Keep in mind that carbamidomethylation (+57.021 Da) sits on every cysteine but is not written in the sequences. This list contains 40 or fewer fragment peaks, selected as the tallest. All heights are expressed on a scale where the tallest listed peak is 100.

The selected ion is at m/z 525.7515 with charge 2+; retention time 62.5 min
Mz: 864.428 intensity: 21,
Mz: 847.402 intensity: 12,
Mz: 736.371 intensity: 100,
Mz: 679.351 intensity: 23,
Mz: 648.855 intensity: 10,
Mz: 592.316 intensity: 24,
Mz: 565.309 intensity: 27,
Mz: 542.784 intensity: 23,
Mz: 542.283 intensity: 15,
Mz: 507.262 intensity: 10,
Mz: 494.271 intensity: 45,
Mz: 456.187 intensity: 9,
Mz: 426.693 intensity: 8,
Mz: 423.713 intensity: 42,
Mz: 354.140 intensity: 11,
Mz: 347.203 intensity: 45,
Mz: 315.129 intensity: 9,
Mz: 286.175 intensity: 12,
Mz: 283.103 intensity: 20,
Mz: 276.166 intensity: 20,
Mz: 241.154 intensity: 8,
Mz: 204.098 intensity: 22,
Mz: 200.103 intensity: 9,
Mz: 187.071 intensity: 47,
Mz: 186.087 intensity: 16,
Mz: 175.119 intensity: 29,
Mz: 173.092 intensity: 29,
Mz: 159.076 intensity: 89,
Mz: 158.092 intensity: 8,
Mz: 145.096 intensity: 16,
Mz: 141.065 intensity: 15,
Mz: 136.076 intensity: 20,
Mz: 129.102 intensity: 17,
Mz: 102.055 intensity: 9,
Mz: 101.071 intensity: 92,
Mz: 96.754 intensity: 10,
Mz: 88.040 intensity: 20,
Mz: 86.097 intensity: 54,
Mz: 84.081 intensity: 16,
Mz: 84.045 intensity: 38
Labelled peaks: 84.045 Imm-Q-17, 88.040 a1, 101.071 Imm-Q, 145.096 int AT-28, 158.092 y1-17, 159.076 a2, 173.092 int AT, 175.119 y1, 186.087 int QG, 187.071 b2, 200.103 int AQ, 276.166 y2, 315.129 b3, 347.203 y3, 354.140 b4-18, 423.713 y8-18^2, 494.271 y4, 565.309 y5, 679.351 y6, 736.371 y7, 847.402 y8-17, 864.428 y8
Rank 1: DAQGNAFATR
Chance of being right: 99%
Mods: none
Chemical formula: C43H67N15O16
Error: -0.5 ppm
Explained intensity: 71%
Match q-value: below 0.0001
Protein: 40S ribosomal protein S4 (TRIADDRAFT_37748, B3RYD1)
Position in protein: 212-221
Residues the ladder does not order: D1-A2

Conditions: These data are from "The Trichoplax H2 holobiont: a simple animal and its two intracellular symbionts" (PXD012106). Sample species: Trichoplax sp. H2. Recorded for this sample: material: whole animals. Cleavage enzyme: trypsin. Data were collected with HCD fragmentation on Q Exactive.